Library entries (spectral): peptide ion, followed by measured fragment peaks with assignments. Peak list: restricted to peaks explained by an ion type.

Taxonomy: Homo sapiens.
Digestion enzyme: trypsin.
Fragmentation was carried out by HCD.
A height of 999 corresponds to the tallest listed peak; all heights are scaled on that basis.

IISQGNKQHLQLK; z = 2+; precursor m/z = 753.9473
```text
(129.103 55) = y(1)-H2O
(147.114 57) = y(1)
(199.182 704) = a(2)
(216.100 57) = internal SQ
(227.177 439) = b(2)
(242.151 28) = internal LQ
(260.199 172) = y(2)
(314.208 39) = b(3)
(370.247 104) = y(3)-H2O
(371.233 53) = y(3)-NH3
(379.210 25) = internal QHL
(388.258 163) = y(3)
(501.344 178) = y(4)
(503.780 56) = b(9)++
(533.315 41) = y(9)++
(560.320 96) = b(10)++
(588.836 164) = y(10)-NH3++
(597.344 38) = y(10)++
(615.842 126) = b(11)-NH3++
(624.352 365) = b(11)++
(632.348 130) = y(11)-NH3++
(638.403 118) = y(5)
(640.862 999) = y(11)++
(680.892 122) = b(12)++
(688.393 39) = y(12)-H2O++
(697.405 199) = y(12)++
(744.941 141) = prec-H2O++
(745.434 296) = prec-NH3++
(766.465 100) = y(6)
(894.563 32) = y(7)
(1006.550 41) = b(9)
(1008.596 55) = y(8)
(1065.621 296) = y(9)
(1119.630 156) = b(10)
(1176.664 55) = y(10)-NH3
(1280.718 422) = y(11)
```
Assignment confidence: near certain